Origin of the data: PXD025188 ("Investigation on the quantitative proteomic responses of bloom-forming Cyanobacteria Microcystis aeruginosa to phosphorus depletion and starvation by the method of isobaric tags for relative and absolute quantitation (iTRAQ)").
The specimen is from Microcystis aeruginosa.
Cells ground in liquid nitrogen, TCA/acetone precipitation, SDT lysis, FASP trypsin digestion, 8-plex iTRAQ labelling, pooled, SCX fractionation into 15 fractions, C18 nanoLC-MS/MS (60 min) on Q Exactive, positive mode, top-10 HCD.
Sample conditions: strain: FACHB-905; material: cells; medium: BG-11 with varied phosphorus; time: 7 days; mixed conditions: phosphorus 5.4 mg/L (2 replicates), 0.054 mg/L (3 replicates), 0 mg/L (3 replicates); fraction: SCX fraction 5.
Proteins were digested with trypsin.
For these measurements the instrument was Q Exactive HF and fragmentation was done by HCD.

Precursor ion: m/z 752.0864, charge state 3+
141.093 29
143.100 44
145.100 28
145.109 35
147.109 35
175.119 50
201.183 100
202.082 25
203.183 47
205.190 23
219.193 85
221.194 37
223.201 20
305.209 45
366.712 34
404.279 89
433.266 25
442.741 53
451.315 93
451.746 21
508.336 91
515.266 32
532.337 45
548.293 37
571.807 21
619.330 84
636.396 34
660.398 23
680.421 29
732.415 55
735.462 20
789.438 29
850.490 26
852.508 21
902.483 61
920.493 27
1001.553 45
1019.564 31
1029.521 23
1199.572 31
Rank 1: [iTRAQ8plex]-QDAITSVINSADVQGK[iTRAQ8plex], confident
Chemical formula: C82[13C]14H164N26[15N]2O33
Precursor mass error: -2.3 ppm
Source protein: Allophycocyanin beta subunit (apcB, B0JRU8)
Protein positions: 2-17
Measured neutral mass: 2253.237 Da
Order taken from the database: T5-S6, I8-A11
Ion assignments: y1 (451.315), y2 (508.336), y3 (636.396), y4 (735.462), y5 (850.490), b1 (433.266), b2 (548.293), b3 (619.330), b4 (732.415), b6 (920.493), b7 (1019.564), b6-H2O (902.483), b7-H2O (1001.553), tag ion (305.209)